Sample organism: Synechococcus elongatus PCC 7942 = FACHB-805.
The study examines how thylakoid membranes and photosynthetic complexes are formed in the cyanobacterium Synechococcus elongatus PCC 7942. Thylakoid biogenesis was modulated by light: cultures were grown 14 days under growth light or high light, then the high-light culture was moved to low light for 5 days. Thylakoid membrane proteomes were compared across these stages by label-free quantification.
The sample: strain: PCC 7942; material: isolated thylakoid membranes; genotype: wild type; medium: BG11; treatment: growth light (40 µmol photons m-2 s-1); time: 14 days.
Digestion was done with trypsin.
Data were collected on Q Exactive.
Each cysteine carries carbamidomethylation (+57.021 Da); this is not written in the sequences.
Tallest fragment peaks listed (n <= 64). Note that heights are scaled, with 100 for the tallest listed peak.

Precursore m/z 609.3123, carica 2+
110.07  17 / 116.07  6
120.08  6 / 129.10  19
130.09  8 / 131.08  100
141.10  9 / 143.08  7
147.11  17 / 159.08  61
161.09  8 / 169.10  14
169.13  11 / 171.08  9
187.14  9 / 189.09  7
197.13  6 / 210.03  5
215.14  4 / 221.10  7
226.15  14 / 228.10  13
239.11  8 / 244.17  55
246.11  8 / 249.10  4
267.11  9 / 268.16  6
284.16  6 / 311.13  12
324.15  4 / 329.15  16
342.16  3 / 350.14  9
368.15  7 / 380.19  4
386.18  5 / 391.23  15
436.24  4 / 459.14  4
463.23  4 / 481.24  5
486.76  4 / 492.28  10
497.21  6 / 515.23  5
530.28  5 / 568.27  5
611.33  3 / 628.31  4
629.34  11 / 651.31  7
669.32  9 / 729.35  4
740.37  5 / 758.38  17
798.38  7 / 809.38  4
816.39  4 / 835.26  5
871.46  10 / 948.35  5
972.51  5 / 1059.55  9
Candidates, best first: {"SASTIEHTFPK": 0.99}
Theoretical neutral mass: 1216.6088 Da
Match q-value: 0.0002
From protein: Uncharacterized protein (Synpcc7942_0843, Q31PZ5)
Location: 46-56
Taxon: Synechococcus elongatus
Residues the ladder does not order: S1-A2
Peaks accounted for: 131.08 a2 | 159.08 b2 | 244.17 y2 | 129.10 y1-H2O | 758.38 y6 | 110.07 immonium H | 147.11 y1 | 329.15 b4-H2O | 391.23 y3 | 226.15 y2-H2O | 228.10 b3-H2O | 629.34 y5 | 871.46 y7 | 492.28 y4 | 171.08 int(ST-H2O) | 1059.55 y9 | 267.11 int(EH) | 187.14 int(TI-CO) | 350.14 int(EHT-H2O) | 130.09 y1-NH3 | 246.11 b3 | 239.11 int(HT) | 161.09 int(ST-CO) | 221.10 int(HT-H2O) | 189.09 int(ST) | 368.15 int(EHT) | 197.13 int(TI-H2O) | 120.08 immonium F | 386.18 int(HTF) | 481.24 int(TIEH) | 530.28 y9^2 | 972.51 y8 | 740.37 y6-H2O | 515.23 int(EHTF) | 436.24 y7^2 | 215.14 int(TI) | 809.38 b8-H2O | 380.19 int(IEH) | 249.10 int(EH-H2O) | 486.76 y8^2 | 611.33 y5-H2O